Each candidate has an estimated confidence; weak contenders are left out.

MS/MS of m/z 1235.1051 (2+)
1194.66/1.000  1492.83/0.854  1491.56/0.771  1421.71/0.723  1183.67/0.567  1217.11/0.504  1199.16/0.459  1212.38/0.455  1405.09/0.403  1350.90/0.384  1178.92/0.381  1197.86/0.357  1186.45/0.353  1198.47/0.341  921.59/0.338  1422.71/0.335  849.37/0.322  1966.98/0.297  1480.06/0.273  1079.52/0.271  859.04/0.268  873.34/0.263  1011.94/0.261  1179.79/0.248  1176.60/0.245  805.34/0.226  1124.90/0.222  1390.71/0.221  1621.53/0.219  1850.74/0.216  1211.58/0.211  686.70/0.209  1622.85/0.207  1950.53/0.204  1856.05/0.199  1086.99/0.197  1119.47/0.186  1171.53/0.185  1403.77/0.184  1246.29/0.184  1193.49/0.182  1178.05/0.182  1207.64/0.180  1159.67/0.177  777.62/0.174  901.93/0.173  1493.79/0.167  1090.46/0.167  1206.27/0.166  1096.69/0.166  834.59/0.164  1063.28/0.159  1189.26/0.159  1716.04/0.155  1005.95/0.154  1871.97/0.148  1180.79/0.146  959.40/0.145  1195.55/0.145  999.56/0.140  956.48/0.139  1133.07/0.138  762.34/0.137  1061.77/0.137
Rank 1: VFSQAEWEAAGVDGTSFALQDLK
P(correct): 0.90
Mods: none; Formula: C111H165N27O37; Share of listed intensity explained: 32%; Protein: phenylalanine--tRNA ligase (KP509_07G024500, A0A8T2UGM6); Protein's organism: Ceratopteris richardii; Measured neutral mass: 2468.196 Da
Fragment assignments: y7+ (834.59), y8+ (921.59), b8-H2O+ (959.40), y10+ (1079.52), b10+ (1119.47), b11+ (1176.60), y11+ (1194.66), y11+ M+1 (1195.55), y13+ (1350.90), b13+ (1390.71), y14-H2O+ (1403.77), y14+ (1421.71), y14+ M+1 (1422.71), y15+ (1492.83), y15+ M+1 (1493.79), b19+ (1966.98)

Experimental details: Sample: Ceratopteris richardii. Experimental condition: run type: fraction series; material: frond extract; extract: native extract, size exclusion chromatography. For digestion, trypsin was used. Which instrument? Orbitrap Fusion. Fragment tolerance: 0.5 m/z.